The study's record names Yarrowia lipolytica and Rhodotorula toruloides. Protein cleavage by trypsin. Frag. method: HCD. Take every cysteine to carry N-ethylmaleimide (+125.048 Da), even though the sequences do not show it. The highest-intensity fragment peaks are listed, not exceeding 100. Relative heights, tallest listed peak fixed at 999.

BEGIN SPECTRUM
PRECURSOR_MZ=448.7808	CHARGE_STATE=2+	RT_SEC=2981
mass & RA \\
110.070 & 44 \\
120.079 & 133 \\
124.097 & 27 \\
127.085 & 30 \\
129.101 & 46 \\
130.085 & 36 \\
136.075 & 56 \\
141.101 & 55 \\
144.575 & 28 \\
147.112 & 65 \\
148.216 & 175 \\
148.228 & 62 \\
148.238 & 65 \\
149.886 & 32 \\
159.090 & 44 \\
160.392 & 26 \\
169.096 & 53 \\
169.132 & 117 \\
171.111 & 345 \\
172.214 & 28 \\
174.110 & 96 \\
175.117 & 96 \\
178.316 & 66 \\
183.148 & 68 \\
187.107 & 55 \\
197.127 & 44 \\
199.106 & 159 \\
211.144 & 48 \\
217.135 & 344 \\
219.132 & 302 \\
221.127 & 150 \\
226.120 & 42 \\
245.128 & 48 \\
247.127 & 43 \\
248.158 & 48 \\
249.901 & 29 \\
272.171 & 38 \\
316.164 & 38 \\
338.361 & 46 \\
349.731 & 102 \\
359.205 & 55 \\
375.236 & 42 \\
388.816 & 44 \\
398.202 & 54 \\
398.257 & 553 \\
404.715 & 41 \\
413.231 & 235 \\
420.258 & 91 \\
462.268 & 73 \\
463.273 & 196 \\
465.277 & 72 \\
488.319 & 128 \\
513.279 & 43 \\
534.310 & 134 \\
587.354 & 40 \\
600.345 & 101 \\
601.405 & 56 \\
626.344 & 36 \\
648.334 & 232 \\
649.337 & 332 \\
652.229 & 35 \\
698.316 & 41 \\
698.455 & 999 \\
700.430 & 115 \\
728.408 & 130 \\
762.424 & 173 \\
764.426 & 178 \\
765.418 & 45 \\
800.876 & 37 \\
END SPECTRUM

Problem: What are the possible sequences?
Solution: TPPILLSR (confidence 0.99)

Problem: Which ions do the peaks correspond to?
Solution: a(2)+ (171.111), y(1)+ (175.117), b(2)+ (199.106), y(2)-NH3+ (245.128), y(6)++ (349.731), y(3)+ (375.236), y(7)++ (398.257), y(4)+ (488.319), y(5)+ (601.405), y(6)+ (698.455)